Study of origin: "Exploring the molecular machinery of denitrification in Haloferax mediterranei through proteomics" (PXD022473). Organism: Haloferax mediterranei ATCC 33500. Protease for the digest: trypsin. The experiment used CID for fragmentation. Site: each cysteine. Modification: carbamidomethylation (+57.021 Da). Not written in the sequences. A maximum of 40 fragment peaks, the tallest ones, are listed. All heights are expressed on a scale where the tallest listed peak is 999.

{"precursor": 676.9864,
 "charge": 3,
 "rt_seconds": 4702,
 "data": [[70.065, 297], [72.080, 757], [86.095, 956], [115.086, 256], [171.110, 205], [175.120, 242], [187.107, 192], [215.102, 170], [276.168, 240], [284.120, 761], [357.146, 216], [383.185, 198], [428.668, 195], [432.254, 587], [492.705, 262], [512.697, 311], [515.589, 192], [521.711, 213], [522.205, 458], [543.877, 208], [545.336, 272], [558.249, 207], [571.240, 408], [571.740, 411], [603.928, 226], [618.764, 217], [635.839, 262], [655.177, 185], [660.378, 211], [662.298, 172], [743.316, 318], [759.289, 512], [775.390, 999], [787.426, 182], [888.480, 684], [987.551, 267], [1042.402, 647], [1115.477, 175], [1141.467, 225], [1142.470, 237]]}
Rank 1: ARDGDEDPADVLDDLGVTR
Probability correct: 99%
Other candidates: none in contention
Modified residues: none
Formula: C82H133N25O35
Calculated monoisotopic mass: 2027.9396 Da
Bonds covered: 10 of 18
Protein match: DNA-directed RNA polymerase subunit Rpo10 (rpoN, I3R8A2)
Precursor neutral mass: 2027.937 Da
Stretches of unproven order: A1-D7, A9-D10, G16-V17
Fragment annotation:
m/z 70.065: Imm-P
m/z 72.080: Imm-V
m/z 86.095: Imm-L/I
m/z 175.120: y1
m/z 187.107: internal DV-CO
m/z 215.102: internal DV
m/z 276.168: y2
m/z 428.668: b8++
m/z 432.254: y4
m/z 512.697: b10-H2O++
m/z 521.711: b10++
m/z 545.336: y5
m/z 571.240: b11++
m/z 571.740: b11++ isotope
m/z 635.839: y12++
m/z 660.378: y6
m/z 759.289: b7
m/z 775.390: y7
m/z 888.480: y8
m/z 987.551: y9
m/z 1042.402: b10
m/z 1141.467: b11
m/z 1142.470: b11 isotope